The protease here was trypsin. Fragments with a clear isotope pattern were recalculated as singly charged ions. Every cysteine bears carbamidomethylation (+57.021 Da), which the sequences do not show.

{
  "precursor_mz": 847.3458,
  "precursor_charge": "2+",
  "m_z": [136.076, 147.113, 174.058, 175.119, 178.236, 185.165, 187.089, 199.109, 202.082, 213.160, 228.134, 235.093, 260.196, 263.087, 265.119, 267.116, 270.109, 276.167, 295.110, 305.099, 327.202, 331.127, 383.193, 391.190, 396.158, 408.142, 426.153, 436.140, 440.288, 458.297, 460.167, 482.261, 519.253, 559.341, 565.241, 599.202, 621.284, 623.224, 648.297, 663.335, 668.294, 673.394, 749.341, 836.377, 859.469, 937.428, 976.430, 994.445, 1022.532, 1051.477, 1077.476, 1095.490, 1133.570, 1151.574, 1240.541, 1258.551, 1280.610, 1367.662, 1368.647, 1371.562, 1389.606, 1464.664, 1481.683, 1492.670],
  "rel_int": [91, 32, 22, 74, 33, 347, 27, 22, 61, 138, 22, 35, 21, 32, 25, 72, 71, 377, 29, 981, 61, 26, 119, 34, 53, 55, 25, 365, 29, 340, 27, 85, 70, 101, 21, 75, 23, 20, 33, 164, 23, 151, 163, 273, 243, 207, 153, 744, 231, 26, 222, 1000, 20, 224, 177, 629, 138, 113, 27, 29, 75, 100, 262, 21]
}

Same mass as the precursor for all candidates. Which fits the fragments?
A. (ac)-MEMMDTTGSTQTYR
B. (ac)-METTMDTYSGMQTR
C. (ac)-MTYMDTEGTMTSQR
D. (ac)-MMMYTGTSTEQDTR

Answer: D

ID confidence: 99%
Fragment assignments:
136.076 → imm Y
174.058 → b1
175.119 → y1
235.093 → int. MM-CO
263.087 → int. MM
265.119 → int. YT
267.116 → int. MY-CO
276.167 → y2
295.110 → int. MY
305.099 → b2
391.190 → y3
396.158 → int. MYT
408.142 → a3
426.153 → int. MMY
436.140 → b3
519.253 → y4
599.202 → b4
648.297 → y5
749.341 → y6
836.377 → y7
937.428 → y8
976.430 → y9-H2O
994.445 → y9
1077.476 → y10-H2O
1095.490 → y10
1240.541 → y11-H2O
1258.551 → y11
1389.606 → y12